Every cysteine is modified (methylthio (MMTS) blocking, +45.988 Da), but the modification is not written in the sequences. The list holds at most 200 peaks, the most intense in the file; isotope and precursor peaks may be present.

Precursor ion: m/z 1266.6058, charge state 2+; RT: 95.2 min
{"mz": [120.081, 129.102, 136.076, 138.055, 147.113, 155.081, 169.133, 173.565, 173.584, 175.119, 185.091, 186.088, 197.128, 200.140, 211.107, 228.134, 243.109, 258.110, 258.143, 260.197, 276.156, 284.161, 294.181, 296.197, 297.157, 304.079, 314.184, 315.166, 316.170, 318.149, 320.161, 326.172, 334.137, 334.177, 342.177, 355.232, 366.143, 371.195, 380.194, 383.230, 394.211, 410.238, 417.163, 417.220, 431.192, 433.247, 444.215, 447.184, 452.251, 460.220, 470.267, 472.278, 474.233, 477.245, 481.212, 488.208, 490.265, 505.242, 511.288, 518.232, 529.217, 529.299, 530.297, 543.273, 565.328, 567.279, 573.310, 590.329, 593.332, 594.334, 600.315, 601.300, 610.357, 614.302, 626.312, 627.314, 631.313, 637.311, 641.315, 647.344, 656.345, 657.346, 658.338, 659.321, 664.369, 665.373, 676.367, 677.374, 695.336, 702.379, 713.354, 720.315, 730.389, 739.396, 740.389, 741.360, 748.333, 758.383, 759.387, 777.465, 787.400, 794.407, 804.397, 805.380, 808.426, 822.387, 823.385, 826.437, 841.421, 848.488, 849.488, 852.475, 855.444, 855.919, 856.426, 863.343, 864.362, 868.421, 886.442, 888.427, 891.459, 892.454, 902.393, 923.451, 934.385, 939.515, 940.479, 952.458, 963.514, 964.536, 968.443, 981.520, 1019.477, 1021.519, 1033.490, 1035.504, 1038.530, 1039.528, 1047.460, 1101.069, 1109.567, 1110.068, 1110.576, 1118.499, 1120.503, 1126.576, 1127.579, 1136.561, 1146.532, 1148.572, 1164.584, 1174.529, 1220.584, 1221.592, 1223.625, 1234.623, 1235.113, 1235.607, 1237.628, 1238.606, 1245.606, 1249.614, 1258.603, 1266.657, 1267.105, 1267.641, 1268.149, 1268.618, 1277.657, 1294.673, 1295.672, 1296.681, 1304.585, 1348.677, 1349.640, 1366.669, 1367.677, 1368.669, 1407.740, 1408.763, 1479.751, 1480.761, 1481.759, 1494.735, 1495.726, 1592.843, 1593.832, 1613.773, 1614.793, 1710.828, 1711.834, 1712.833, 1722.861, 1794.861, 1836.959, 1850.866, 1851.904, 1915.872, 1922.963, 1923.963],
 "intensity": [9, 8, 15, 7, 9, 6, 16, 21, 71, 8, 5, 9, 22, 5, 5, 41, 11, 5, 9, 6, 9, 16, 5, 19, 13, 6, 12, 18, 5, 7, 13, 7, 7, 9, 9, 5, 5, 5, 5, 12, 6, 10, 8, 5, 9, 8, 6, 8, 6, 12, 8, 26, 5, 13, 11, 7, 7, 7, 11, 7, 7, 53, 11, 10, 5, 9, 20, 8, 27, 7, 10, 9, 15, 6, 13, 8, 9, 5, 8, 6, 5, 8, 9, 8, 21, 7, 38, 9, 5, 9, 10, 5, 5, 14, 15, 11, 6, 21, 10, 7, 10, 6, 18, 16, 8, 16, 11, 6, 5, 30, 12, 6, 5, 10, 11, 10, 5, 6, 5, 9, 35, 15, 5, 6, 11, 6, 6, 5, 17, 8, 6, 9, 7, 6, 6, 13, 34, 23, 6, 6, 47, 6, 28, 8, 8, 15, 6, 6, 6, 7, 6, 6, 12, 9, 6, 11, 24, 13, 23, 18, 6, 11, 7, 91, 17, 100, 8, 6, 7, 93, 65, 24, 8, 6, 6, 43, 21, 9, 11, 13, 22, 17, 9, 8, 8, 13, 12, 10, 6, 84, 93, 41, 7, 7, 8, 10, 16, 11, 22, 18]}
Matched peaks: y1 = 147.11, y2 = 260.20, y5 = 593.33, y6 = 664.37, y8 = 848.49, y9 = 963.51, y10 = 1126.58, y12 = 1294.67, y13 = 1407.74, y15 = 1613.77, y16 = 1710.83, y16^2+ = 855.92, b2 = 186.09, b3 = 243.11, b4 = 342.18, b5 = 505.24, b8 = 822.39, y1-H2O = 129.10, y6-NH3 = 647.34, y10-NH3 = 1109.57, y12-NH3 = 1277.66, y21-H2O^2+ = 1136.56, b5-NH3 = 488.21, b6-H2O = 600.32, b6-NH3 = 601.30, b7-H2O = 657.35, b8-CH4SO = 758.38, a4 = 314.18, a5 = 477.25, int(AGE) = 258.11, int(PGC) = 304.08, int(LGM(ox)) = 318.15, int(GVY) = 320.16, int(YLG) = 334.18, int(DALA) = 371.20, int(PGCL) = 417.16, int(GVYL) = 433.25, int(YLGM(ox)) = 481.21, int(PAYDAL) = 631.31, F immonium = 120.08, Y immonium = 136.08, y5 isotope = 594.33, y6 isotope = 665.37, b8-CH4SO isotope = 759.39, b8 isotope = 823.39, y8 isotope = 849.49, y16^2+ isotope = 856.43, y10-NH3 isotope = 1110.58, y10 isotope = 1127.58, y12 isotope = 1295.67, y12 2nd isotope = 1296.68, y16 isotope = 1711.83, y16 2nd isotope = 1712.83
Top hit: GQGVYLGM(ox)PGCLPAYDALAGEFIK, probability 99%
Formula: C114H174N26O33S3 | Calculated monoisotopic mass: 2531.1899 Da | Mass error: +2.8 ppm | Share of listed intensity explained: 34% | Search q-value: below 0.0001 | Measured neutral mass: 2531.197 Da | Order not shown by the fragments: G1-Q2, L6-M8, G10-C11, P13-A14, A17-L18, G20-F22

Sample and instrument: Taxon: Mus musculus. Proteolysis: trypsin. The mass spectrometer used was Orbitrap Fusion ETD, with HCD as the fragmentation method.